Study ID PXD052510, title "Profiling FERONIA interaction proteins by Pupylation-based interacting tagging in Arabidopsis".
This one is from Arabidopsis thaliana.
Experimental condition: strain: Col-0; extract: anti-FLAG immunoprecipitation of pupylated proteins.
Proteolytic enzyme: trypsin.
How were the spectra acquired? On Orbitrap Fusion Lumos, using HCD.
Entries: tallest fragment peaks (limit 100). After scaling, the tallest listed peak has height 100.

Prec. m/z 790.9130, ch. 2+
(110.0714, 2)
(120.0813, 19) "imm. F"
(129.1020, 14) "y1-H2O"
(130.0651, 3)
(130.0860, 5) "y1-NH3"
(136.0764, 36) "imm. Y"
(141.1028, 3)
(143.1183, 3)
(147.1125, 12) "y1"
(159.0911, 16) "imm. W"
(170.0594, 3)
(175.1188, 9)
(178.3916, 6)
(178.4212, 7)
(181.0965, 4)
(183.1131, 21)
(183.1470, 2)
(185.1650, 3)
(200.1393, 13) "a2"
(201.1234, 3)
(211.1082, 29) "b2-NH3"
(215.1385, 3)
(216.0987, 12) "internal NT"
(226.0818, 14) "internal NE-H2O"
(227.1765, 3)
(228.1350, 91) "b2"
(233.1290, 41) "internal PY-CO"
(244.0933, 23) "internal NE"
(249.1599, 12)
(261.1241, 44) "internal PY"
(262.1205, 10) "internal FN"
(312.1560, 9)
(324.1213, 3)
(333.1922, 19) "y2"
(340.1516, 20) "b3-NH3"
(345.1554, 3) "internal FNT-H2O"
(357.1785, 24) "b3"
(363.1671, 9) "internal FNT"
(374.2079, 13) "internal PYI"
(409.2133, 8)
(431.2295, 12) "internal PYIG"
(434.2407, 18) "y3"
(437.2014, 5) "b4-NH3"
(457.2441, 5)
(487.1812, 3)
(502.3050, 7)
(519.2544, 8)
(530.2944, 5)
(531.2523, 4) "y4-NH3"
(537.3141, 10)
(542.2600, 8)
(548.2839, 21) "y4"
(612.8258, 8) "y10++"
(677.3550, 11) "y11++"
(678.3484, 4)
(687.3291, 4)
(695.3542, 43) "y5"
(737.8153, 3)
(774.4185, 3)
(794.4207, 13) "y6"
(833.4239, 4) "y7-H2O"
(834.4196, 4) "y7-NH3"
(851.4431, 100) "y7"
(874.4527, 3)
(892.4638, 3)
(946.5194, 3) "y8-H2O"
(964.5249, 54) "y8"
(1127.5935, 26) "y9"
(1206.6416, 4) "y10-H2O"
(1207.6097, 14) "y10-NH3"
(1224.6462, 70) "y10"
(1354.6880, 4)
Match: LNEPYIGVFNTWK
Certainty: firm, 99%
Elemental formula: C76H109N17O20 | Monoisotopic mass: 1579.8035 Da | Precursor mass error: +5.0 ppm | Bonds covered: 11 of 12 | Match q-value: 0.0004 | Neutral mass: 1579.811 Da | Order taken from the database: L1-N2